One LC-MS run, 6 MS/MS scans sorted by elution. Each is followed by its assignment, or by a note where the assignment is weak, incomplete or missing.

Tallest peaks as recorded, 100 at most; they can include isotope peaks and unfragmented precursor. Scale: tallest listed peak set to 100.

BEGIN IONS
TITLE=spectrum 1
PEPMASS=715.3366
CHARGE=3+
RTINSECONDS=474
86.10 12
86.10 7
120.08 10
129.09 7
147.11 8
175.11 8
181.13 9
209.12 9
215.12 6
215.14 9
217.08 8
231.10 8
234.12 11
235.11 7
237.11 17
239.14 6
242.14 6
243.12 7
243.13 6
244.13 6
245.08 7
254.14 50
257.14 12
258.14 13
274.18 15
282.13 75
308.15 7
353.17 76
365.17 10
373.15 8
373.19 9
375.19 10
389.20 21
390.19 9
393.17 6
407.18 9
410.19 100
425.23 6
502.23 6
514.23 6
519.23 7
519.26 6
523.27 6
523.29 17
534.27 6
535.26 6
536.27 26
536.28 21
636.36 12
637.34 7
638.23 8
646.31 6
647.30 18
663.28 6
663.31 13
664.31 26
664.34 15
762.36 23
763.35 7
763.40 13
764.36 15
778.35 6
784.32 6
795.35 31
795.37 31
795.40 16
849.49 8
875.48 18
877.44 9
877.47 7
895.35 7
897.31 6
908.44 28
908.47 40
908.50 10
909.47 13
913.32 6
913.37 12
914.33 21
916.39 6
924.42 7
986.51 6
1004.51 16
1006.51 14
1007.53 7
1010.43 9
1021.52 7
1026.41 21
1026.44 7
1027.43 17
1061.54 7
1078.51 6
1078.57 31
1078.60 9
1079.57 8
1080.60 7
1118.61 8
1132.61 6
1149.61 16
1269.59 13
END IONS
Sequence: QSTTSATTANTATTTDSNLQK selected as M+2, probability 0.70; MPHGIGSVLDEFGANLSGGQR selected as M+2, probability 0.10
Different peptides fit this precursor.
Marked peaks under the best match: 86.10 imm. L/I, 147.11 y1, 243.13 y4-NH3++, 258.14 y2-NH3, 647.30 y12++, 778.35 b8, 1007.53 y9, 1061.54 y10-NH3, 1078.51 y10

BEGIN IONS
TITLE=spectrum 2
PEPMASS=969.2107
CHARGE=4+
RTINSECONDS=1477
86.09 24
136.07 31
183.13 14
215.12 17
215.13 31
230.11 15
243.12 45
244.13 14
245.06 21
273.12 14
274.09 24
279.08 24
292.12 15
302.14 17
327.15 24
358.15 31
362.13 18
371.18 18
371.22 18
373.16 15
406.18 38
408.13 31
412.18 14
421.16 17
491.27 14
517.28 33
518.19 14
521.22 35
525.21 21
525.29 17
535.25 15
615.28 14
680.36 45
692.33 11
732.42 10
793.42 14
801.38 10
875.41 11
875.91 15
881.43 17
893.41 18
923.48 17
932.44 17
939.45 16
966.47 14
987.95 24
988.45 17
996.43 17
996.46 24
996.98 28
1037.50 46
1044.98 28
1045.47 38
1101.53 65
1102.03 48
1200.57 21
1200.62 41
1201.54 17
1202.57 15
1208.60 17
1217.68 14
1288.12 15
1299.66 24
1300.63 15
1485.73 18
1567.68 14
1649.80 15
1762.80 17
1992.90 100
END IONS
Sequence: IEYLNTLSHHYYNLDDPIVSDAVYDELYQELK selected as M+1, probability 0.85
Marked peaks: 86.09 imm. L/I, 215.13 a2, 302.14 VSD internal, 371.22 y3-H2O, 406.18 b3, 517.28 y4, 521.22 YDEL internal, 525.21 SHHY internal, 680.36 y5, 793.42 y6, 881.43 b14++, 932.44 y16-H2O++, 987.95 b16-NH3++, 988.45 b16-NH3++ 13C, 996.46 b16++, 1037.50 y8, 1044.98 b17++, 1045.47 b17++ 13C, 1101.53 b18++, 1102.03 b18++ 13C, 1200.57 y9, 1208.60 b10, 1299.66 y10, 1485.73 y12

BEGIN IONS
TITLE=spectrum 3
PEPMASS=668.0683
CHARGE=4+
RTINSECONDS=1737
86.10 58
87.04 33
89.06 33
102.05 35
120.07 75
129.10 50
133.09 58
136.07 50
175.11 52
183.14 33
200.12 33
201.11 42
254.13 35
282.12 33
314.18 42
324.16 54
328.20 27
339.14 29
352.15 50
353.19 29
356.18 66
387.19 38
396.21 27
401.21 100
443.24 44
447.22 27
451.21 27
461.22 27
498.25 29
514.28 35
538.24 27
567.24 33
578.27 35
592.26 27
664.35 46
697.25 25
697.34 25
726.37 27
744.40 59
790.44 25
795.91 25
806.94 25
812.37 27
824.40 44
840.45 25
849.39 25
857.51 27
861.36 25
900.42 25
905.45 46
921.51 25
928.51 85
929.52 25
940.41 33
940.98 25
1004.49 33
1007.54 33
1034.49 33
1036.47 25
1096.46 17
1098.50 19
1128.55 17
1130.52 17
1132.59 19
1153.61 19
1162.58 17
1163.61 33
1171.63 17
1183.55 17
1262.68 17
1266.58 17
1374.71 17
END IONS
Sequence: SLELFAETMGSLN(+0.98)LKEDEFLPER, probability 0.80
Marked peaks: 86.10 imm. L/I, 102.05 imm. E, 201.11 y3++, 387.19 y6-NH3++, 401.21 y3, 443.24 b4, 514.28 y4, 790.44 y6, 795.91 y13++, 824.40 y14++, 905.45 y7, 1004.49 b9-H2O, 1034.49 y8, 1162.58 y9, 1183.55 b21++

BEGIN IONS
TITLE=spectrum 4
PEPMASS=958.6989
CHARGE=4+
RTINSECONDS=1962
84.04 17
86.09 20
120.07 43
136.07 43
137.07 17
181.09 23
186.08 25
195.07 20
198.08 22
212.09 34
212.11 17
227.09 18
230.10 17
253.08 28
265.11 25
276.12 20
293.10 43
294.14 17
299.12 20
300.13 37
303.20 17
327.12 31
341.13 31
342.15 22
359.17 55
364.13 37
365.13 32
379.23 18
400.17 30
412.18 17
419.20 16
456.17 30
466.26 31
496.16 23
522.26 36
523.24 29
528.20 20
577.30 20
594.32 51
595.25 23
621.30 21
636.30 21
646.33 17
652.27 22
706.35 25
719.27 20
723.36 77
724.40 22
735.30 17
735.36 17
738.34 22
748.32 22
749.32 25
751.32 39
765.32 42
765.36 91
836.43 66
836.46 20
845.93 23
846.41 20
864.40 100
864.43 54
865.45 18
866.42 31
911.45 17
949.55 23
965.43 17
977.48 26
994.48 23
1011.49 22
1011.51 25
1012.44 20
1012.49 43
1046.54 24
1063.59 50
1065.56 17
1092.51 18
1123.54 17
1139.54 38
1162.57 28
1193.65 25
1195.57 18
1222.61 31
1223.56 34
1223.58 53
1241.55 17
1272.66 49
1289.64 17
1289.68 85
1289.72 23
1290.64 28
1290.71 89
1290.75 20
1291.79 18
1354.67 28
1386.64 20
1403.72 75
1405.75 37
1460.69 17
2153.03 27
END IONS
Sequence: IGVHDNEVFQTLYYEAMMTGQ(+0.98)NPENLIEQYRK, probability 0.65; IGVHDNEVFQTLYYEAMMTGQN(+0.98)PENLIEQYRK, probability 0.20
Too few site-determining ions to place the modification firmly.
Marked peaks under the best match: 456.17 YYE internal, 466.26 y3, 522.26 b5, 577.30 y4-NH3, 594.32 y4, 636.30 b6, 706.35 y5-NH3, 723.36 y5, 748.32 b7-NH3, 765.36 b7, 836.43 a8, 836.46 y6, 845.93 y14++, 846.41 b8-H2O, 864.43 b8, 911.45 y15++, 949.55 y7, 994.48 b9-NH3, 1011.49 b9, 1012.49 y17++, 1046.54 y8-NH3, 1063.59 y8, 1139.54 b10, 1222.61 b11-H2O, 1223.58 b11-NH3, 1272.66 y10-NH3, 1289.68 y10, 1403.72 y11, 2153.03 y18

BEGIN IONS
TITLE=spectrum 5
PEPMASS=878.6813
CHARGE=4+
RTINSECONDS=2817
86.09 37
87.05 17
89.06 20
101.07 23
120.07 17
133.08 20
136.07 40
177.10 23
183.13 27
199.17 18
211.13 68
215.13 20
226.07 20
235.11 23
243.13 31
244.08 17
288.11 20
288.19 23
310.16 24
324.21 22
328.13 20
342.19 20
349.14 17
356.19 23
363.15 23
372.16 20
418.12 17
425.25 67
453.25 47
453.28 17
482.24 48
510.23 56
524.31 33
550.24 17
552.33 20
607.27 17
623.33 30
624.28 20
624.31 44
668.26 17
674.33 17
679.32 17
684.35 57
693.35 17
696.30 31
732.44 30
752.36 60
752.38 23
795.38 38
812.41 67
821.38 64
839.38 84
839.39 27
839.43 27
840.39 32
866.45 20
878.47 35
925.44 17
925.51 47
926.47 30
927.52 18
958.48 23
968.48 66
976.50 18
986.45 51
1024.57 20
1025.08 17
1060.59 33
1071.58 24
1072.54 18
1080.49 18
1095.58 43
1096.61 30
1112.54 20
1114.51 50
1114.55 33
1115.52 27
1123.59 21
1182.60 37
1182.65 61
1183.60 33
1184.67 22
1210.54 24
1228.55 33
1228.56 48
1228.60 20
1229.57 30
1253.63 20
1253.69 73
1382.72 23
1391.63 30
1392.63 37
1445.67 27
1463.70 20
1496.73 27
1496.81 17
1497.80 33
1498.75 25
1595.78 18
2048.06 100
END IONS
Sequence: (+57.02)-APHFLESFQNYAPLLEVNETSGLLQC(+57.02)AHLR, probability 0.20; APH(+57.02)FLESFQNYAPLLEVNETSGLLQC(+57.02)AHLR, probability 0.15
Too few site-determining ions to place the modification firmly.
Marked peaks under the best match: 87.05 imm. N, 101.07 a1, 136.07 imm. Y, 288.19 y2, 342.19 LEV internal, 349.14 NYA internal, 425.25 y3, 482.24 a4, 510.23 b4, 552.33 PLLEV internal, 623.33 b5, 624.31 PHFLE internal, 684.35 y12-NH3++, 696.30 b11++, 752.36 b6, 821.38 b7-H2O, 839.39 b7, 968.48 b8-H2O, 986.45 b8, 1114.55 b9, 1210.54 b10-H2O, 1228.56 b10, 1229.57 b10 13C, 1391.63 b11, 1392.63 b11 13C, 1445.67 b12-NH3, 1498.75 y13

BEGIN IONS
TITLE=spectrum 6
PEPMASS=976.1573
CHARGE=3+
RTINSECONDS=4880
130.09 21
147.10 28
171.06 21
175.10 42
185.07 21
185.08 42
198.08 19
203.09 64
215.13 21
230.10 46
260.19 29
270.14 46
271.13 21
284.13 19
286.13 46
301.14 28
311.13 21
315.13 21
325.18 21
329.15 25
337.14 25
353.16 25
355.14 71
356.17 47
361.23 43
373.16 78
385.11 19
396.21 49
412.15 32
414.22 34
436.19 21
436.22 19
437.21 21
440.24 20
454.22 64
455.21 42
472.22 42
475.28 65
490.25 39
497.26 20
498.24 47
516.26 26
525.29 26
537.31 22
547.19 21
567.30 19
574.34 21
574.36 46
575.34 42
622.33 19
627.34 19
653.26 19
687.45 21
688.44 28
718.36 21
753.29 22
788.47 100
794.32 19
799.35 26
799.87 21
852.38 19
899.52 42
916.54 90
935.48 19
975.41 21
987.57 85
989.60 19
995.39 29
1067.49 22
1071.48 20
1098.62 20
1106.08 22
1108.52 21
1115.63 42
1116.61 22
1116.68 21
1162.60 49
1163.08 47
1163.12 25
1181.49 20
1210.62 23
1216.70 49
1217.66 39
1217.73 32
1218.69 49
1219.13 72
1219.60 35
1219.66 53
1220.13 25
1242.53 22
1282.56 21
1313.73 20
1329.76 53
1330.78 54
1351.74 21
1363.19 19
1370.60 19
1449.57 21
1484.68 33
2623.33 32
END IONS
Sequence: TTTSVIDTTNDAQNLLTQAQTIVNTLK plus a sodium ion in place of a proton (+21.982 Da), site not determined, probability 0.90
Marked peaks: 130.09 y1-NH3, 185.08 b2-H2O, 260.19 y2, 286.13 b3-H2O, 301.14 TQA internal, 315.13 DAQ internal, 361.23 y3, 373.16 b4-H2O, 472.22 b5-H2O, 475.28 y4, 490.25 b5, 574.36 y5, 687.45 y6, 788.47 y7, 899.52 y8-NH3, 916.54 y8, 987.57 y9, 1098.62 y10-NH3, 1115.63 y10, 1162.60 y21++, 1163.08 y21++ 13C, 1163.12 y21++ 13C, 1210.62 y22-NH3++, 1216.70 y11, 1219.13 y22++, 1242.53 b12, 1329.76 y12, 1330.78 y12 13C, 1370.60 b13, 1484.68 b14, 2623.33 y24

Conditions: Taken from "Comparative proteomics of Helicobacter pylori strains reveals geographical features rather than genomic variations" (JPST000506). The sample: organism: Helicobacter pylori. Proteolysis: trypsin.